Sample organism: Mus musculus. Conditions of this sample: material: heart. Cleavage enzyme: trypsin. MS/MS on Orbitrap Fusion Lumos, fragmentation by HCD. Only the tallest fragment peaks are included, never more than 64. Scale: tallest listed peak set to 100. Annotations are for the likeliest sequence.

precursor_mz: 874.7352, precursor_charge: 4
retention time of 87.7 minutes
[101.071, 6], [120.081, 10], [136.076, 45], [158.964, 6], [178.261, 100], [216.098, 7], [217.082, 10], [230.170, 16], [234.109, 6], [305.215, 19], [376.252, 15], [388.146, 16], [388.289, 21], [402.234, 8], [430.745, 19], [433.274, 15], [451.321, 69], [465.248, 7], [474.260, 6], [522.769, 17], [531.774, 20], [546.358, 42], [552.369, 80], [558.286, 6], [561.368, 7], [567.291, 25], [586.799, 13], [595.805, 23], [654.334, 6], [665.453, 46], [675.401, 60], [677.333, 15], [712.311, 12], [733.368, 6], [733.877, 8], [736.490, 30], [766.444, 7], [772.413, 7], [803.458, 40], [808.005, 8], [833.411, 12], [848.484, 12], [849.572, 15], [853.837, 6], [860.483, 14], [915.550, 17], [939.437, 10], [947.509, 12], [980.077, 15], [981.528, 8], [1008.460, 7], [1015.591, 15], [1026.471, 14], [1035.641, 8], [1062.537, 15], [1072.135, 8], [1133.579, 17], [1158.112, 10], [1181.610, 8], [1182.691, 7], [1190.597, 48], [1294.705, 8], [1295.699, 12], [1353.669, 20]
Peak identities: y1 451.321 | y2 552.369 | y3 665.453 | y4 736.490 | y5 849.572 | y7 1035.641 | y9^2 808.005 | y11^2 915.550 | y12^2 980.077 | y13^2 1015.591 | y14^2 1072.135 | b1 376.252 | b2 433.274 | b3 546.358 | b4 675.401 | b5 803.458 | b6 860.483 | b7 947.509 | b8 1062.537 | b9 1133.579 | b10 1190.597 | b11 1353.669 | SQ internal 216.098 | ES internal 217.082 | QGSD internal 388.146 | QK(+304.21) internal 561.368 | K(+304.21)FGE internal 766.444 | imm(Q) 101.071 | imm(F) 120.081 | imm(Y) 136.076 | intact tag 305.215
Assignment: (+304.21)-AGLEQGSDAGYLAESQK(+304.21)FGELALTK(+304.21) (prob. 0.99)
Chemical formula: C137[13C]21H254N32[15N]6O49; Calculated monoisotopic mass: 3494.9078 Da; Error: +1.1 ppm; Explained intensity: 61%; Order taken from the database: S15-Q16, K17-F18, G19-E20